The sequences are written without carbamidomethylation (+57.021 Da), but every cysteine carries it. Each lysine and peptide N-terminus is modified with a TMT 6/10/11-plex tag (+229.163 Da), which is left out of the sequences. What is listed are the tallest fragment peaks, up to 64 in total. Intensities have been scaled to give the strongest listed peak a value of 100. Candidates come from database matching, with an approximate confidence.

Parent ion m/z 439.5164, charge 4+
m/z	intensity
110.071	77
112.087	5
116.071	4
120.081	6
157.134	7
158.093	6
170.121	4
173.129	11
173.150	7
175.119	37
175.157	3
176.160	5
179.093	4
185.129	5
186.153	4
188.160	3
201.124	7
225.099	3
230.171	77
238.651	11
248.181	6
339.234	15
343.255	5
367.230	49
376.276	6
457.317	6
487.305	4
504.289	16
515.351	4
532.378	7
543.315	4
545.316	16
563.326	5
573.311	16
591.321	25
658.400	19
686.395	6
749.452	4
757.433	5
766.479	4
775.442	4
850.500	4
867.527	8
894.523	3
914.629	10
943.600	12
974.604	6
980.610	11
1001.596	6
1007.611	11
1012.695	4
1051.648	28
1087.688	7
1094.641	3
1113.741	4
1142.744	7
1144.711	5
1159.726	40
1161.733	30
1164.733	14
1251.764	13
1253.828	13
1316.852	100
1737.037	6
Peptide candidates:
1) HHSLALTSFKR (almost certain)
Chemical formula: C74[13C]8H133N21[15N]2O19 | Calculated monoisotopic mass: 1754.0357 Da | Mass error: +0.4 ppm | Bonds covered: 9 of 10 | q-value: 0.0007 | From protein: tRNA-splicing endonuclease subunit Sen34 (TSEN34, Q9BSV6) | Protein positions: 78-88 | Taxon: Homo sapiens
Assigned peaks: 110.071 is imm(H) | 112.087 is imm(R-NH3) | 120.081 is imm(F) | 157.134 is internal-LA-CO | 158.093 is y1-NH3 | 173.129 is internal-SL-CO | 175.119 is y1 | 185.129 is internal-LA | 201.124 is internal-SL | 225.099 is internal-HS | 230.171 is whole tag | 339.234 is a1 | 367.230 is b1 | 504.289 is b2 | 515.351 is y2-NH3 | 532.378 is y2 | 563.326 is a3 | 573.311 is b3-H2O | 591.321 is b3 | 686.395 is b4-H2O | 749.452 is y4-NH3 | 757.433 is b5-H2O | 766.479 is y4 | 775.442 is b5 | 850.500 is y5-NH3 | 867.527 is y5 | 980.610 is y6 | 1051.648 is y7 | 1164.733 is y8 | 1251.764 is y9

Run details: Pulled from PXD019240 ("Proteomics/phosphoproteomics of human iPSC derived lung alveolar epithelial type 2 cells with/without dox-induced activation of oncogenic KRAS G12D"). Sample organism: Homo sapiens. Sample conditions: strain: iPSC line with NKX2-1 GFP and SFTPC tdTomato reporters; material: iPSC-derived alveolar epithelial type 2 cells; genotype: doxycycline-inducible KRAS G12D in AAVS1; extract: whole proteome; tmt mix: doxycycline vs vehicle. enzyme=trypsin. Acquisition instrument: Q Exactive HF-X. Peaks come from MaxQuant's processed lists, in which most multiply charged fragments are given as 1+.